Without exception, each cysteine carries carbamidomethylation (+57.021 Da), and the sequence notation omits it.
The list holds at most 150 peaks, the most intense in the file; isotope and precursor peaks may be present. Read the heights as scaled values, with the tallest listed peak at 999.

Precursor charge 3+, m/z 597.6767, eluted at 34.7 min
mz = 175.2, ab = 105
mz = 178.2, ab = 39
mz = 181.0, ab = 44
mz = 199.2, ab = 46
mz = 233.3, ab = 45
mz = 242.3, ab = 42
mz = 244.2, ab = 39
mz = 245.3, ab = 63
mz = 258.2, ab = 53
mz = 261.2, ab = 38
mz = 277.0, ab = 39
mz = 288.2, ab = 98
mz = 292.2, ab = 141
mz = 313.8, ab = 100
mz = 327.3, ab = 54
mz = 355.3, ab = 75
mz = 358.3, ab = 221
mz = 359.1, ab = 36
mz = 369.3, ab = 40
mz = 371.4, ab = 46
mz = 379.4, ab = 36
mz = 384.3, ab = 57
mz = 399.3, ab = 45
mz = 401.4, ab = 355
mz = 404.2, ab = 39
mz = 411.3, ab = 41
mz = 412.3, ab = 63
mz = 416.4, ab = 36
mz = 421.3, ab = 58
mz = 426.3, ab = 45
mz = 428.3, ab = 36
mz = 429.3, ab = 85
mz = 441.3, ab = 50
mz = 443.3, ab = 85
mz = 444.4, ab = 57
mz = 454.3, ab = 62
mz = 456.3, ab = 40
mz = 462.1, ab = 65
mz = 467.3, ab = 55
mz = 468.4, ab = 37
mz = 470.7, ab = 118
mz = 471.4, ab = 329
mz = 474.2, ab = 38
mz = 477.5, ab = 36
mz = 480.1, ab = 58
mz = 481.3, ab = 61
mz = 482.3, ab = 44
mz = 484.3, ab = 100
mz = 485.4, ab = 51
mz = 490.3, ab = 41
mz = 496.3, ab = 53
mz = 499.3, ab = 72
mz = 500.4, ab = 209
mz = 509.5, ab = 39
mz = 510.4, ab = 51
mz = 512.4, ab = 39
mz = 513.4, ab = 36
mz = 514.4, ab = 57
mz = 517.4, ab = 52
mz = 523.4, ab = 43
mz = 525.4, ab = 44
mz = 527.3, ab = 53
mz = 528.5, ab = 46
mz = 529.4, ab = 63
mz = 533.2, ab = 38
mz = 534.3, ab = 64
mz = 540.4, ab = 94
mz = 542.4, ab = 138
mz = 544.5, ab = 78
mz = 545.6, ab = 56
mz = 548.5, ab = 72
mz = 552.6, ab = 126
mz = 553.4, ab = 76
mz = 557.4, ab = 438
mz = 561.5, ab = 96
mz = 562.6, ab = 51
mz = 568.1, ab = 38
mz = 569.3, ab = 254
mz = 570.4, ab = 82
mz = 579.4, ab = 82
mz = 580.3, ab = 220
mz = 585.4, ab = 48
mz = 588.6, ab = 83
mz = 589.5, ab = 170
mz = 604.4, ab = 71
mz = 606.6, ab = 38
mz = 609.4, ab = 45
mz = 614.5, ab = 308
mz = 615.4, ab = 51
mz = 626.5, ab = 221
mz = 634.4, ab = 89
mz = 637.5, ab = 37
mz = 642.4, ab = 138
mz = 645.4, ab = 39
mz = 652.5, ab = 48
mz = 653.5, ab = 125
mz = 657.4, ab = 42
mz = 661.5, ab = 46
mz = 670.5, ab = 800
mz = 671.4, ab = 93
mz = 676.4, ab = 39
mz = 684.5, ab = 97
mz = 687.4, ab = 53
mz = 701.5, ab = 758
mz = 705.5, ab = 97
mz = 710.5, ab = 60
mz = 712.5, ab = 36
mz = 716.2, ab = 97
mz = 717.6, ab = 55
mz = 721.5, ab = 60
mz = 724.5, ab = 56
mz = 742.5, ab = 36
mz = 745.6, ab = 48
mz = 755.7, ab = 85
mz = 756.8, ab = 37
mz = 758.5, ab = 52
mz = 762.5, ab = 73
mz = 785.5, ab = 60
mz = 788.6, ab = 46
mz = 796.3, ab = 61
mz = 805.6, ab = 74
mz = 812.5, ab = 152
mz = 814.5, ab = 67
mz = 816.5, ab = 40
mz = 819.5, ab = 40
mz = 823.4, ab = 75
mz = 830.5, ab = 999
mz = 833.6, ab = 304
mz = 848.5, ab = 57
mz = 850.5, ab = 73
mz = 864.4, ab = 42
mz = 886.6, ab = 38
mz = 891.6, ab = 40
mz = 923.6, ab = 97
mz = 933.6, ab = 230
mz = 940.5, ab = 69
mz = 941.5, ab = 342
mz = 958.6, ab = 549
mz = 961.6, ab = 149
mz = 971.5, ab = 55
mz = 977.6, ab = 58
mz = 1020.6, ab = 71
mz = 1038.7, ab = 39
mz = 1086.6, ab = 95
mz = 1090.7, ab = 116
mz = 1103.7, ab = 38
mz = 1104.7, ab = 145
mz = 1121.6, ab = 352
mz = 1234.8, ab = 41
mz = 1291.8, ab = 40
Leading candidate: KAPFLIYQESNVIIR
Estimated probability: 99%
Calculated mass: 1790.0091 Da; Backbone bonds with an ion: 10 of 14; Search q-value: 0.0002; Neutral mass: 1790.008 Da; Stretches of unproven order: K1-L5
Labelled peaks:
* 175.2 = y1
* 288.2 = y2
* 401.4 = y3
* 500.4 = y4
* 614.5 = y5
* 701.5 = y6
* 830.5 = y7
* 958.6 = y8
* 1121.6 = y9
* 561.5 = y9^2
* 1234.8 = y10
* 557.4 = b5
* 670.5 = b6
* 833.6 = b7
* 961.6 = b8
* 1090.7 = b9
* 589.5 = b10^2
* 1291.8 = b11
* 684.5 = y6-NH3
* 812.5 = y7-H2O
* 941.5 = y8-NH3
* 552.6 = y9-H2O^2
* 426.3 = b4-H2O
* 540.4 = b5-NH3
* 652.5 = b6-H2O
* 653.5 = b6-NH3
* 642.4 = a6
* 615.4 = y5 M+1
* 671.4 = b6 M+1

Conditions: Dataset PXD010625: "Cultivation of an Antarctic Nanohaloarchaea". The sample: run type: fraction series; organism: Candidatus Nanohaloarchaeum antarcticus with Halorubrum lacusprofundi (enrichment co-culture); material: cells (whole cell protein extract); extract: SDS-PAGE gel slice, in-gel trypsin digest; fraction: gel slice 95-175 kDa. Proteolysis: trypsin. The instrument used was Orbitrap Fusion Lumos. Fragment masses are of low resolution, good to about 0.5 m/z.